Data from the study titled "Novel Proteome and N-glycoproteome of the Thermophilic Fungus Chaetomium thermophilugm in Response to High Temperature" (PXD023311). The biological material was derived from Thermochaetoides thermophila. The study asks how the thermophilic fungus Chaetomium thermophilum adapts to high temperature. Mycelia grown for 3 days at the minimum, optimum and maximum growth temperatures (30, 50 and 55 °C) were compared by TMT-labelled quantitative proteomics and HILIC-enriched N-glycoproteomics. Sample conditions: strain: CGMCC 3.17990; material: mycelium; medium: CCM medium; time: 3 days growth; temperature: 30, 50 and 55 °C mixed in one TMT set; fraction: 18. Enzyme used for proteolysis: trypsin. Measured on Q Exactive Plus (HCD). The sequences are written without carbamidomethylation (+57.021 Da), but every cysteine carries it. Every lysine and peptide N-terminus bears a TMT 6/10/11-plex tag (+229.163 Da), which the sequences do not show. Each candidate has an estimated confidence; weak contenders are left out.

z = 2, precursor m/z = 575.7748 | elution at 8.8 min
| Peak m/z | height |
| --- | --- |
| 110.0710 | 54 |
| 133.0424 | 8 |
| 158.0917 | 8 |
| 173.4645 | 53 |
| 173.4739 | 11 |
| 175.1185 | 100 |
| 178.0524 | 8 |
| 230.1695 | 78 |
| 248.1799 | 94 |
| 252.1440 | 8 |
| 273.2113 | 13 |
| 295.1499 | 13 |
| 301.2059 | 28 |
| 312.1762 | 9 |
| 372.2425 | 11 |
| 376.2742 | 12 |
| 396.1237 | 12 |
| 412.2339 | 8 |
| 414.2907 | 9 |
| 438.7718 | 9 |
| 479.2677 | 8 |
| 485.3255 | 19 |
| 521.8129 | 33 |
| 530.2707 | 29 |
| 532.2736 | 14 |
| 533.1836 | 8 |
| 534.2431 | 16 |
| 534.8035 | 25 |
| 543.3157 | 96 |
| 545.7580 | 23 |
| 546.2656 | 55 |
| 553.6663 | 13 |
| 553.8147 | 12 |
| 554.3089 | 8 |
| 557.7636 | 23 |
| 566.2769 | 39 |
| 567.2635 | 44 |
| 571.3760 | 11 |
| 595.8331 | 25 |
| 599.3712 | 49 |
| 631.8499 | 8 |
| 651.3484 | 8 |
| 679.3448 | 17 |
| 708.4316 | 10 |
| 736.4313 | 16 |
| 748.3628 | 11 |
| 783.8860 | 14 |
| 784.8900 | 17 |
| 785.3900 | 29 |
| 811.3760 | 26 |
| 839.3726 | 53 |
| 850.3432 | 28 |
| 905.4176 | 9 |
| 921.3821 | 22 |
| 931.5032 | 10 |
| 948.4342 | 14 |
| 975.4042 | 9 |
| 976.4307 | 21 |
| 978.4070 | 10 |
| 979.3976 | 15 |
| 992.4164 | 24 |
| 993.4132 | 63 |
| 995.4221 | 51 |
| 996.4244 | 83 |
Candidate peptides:
#1 AACFCHR [near certain, 99%]
Formula: C45[13C]4H76N15[15N]O12S2
Calculated mass: 1149.5375 Da
Intensity explained: 33%
Bond coverage: 6 of 6
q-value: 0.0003
Protein match: General transcription and DNA repair factor IIH subunit TFB4 (CTHT_0004460, G0RXV8)
Position in protein: 343-349
Protein's organism: Chaetomium thermophilum
Observed mass: 1149.535 Da
Stretches of unproven order: none
Labelled peaks:
Imm-H 110.0710
Imm-C(cam) 133.0424
y1-NH3 158.0917
y1 175.1185
cleaved tag 230.1695
a1 273.2113
y2-NH3 295.1499
b1 301.2059
y2 312.1762
b2 372.2425
b3 532.2736
prec-NH3++ 567.2635
a4 651.3484
b4 679.3448
a5 811.3760
b5 839.3726
y6 850.3432
a6 948.4342
b6 976.4307